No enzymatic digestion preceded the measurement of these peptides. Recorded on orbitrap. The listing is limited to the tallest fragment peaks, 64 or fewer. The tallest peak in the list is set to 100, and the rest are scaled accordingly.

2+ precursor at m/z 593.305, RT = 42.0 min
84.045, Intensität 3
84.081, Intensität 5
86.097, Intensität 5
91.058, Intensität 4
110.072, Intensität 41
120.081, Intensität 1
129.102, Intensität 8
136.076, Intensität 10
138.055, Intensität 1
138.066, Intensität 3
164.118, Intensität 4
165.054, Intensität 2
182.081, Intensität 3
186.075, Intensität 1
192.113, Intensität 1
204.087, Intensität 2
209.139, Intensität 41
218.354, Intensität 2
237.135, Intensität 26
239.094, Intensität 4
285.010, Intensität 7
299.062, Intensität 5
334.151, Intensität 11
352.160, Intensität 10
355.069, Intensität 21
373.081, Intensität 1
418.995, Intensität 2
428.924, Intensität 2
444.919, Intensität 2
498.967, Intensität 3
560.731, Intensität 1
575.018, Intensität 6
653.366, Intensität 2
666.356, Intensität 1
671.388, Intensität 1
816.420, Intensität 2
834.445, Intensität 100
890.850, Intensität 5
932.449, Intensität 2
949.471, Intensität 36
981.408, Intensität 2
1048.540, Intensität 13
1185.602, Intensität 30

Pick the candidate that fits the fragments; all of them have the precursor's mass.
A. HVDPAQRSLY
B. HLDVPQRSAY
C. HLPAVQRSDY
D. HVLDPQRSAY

Best fit: A
Matched b and y fragment ions: 7 for A, 2 for B, 2 for C and 4 for D.

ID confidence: 99%
What each peak is: Imm-Q-NH3 84.045, Imm-L/I 86.097, Imm-H 110.072, Imm-Y 136.076, y1 182.081, a2 209.139, b2 237.135, b3-H2O 334.151, b3 352.160, y5 666.356, y7 834.445, y8-NH3 932.449, y8 949.471, y9 1048.540, prec 1185.602